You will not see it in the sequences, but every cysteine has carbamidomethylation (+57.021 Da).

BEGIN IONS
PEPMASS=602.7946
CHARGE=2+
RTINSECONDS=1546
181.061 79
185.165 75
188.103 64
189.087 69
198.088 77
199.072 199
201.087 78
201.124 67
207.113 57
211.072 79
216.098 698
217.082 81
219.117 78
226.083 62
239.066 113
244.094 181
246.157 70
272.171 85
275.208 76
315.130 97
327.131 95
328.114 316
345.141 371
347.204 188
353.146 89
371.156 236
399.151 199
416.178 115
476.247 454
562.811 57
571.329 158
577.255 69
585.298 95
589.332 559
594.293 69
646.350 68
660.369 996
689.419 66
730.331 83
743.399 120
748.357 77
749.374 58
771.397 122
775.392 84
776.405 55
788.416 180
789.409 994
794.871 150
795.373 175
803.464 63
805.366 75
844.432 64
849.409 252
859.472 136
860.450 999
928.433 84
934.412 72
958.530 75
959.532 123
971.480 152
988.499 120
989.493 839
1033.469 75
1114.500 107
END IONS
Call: TNEAQ(+0.98)AIETAR
Estimated confidence: 99%
PTMs: deamidation on Q5
Chemical formula: C48H81N15O21
Precursor error: +1.2 ppm
Backbone bonds with an ion: 8 of 10
Precursor neutral mass: 1203.575 Da
Matched peaks: 188.10 [a2], 198.09 [b2-H2O], 199.07 [b2-NH3], 201.09 [internal-EA], 216.10 [b2], 226.08 [internal-NE-H2O], 244.09 [internal-NE], 246.16 [y2], 315.13 [internal-NEA], 327.13 [b3-H2O], 328.11 [b3-NH3], 345.14 [b3], 347.20 [y3], 399.15 [b4-NH3], 416.18 [b4], 476.25 [y4], 589.33 [y5], 660.37 [y6], 771.40 [y7-H2O], 789.41 [y7], 860.45 [y8], 971.48 [y9-H2O], 989.49 [y9]

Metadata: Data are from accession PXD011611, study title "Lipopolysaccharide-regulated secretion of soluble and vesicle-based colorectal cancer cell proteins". Source organism: Homo sapiens. Recorded for this sample: health: colorectal cancer. Digested with trypsin. Fragmentation: HCD; instrument: Q Exactive.